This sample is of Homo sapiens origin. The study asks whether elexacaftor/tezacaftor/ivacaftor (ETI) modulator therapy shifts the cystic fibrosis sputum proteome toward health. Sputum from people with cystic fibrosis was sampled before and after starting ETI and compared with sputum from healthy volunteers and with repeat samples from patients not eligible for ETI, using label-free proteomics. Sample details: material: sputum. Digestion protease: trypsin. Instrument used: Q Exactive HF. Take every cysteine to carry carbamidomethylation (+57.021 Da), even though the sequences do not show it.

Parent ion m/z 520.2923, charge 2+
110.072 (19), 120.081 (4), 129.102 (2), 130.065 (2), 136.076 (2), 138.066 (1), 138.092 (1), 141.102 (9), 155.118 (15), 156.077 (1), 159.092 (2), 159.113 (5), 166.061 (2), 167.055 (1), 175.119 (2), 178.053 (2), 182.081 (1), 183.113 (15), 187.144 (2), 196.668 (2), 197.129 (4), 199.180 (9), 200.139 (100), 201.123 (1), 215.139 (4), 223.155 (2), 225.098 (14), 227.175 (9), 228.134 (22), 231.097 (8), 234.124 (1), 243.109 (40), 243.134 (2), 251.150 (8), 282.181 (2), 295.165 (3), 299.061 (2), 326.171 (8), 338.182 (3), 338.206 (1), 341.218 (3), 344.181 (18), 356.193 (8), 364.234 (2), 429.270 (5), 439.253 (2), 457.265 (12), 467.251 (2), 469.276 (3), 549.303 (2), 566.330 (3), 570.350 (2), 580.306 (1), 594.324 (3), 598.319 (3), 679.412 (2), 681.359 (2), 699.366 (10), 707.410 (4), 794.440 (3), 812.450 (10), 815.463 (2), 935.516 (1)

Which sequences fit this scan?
{"NIITEIIHS": "99%"}

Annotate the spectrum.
{"H immonium": 110.072, "IT-CO internal": 187.144, "IT-H2O internal": 197.129, "II-CO internal": 199.180, "a(2)": 200.139, "IT internal": 215.139, "IH-CO internal": 223.155, "y(2)-H2O": 225.098, "II internal": 227.175, "b(2)": 228.134, "TE internal": 231.097, "y(2)": 243.109, "EI internal": 243.134, "IH internal": 251.150, "ITE-H2O internal": 326.171, "y(3)-H2O": 338.182, "b(3)": 341.218, "ITE internal": 344.181, "y(3)": 356.193, "IIH internal": 364.234, "IITE internal": 457.265, "y(4)": 469.276, "y(5)-H2O": 580.306, "y(5)": 598.319, "y(6)-H2O": 681.359, "y(6)": 699.366, "y(7)-H2O": 794.440, "y(7)": 812.450}